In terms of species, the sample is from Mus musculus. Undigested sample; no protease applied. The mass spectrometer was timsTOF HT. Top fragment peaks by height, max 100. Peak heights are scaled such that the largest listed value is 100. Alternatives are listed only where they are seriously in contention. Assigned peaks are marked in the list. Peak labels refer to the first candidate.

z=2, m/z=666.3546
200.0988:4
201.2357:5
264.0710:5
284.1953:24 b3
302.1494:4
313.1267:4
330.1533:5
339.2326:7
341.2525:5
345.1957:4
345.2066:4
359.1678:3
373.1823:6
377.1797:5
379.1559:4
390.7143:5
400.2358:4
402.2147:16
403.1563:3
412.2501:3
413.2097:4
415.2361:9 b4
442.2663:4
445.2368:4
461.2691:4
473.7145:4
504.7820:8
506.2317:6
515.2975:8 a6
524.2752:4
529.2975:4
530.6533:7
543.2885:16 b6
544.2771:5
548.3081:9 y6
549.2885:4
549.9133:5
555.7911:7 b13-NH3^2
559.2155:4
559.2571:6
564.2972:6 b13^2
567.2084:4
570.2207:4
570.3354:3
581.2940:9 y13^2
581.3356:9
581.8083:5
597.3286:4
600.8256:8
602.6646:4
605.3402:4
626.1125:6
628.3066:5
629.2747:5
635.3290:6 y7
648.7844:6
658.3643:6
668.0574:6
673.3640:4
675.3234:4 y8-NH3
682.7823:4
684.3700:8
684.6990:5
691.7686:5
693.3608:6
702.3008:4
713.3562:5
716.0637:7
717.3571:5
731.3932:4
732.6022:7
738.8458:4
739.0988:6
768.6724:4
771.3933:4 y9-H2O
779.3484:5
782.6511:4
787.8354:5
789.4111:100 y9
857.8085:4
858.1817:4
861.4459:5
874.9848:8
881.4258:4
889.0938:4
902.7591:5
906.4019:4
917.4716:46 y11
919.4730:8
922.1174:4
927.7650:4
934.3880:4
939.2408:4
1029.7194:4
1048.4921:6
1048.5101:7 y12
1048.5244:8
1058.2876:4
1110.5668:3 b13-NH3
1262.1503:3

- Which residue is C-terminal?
  S (serine).

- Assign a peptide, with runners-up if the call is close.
  #1 AVIMGAPGSGKGTVS, probability 0.99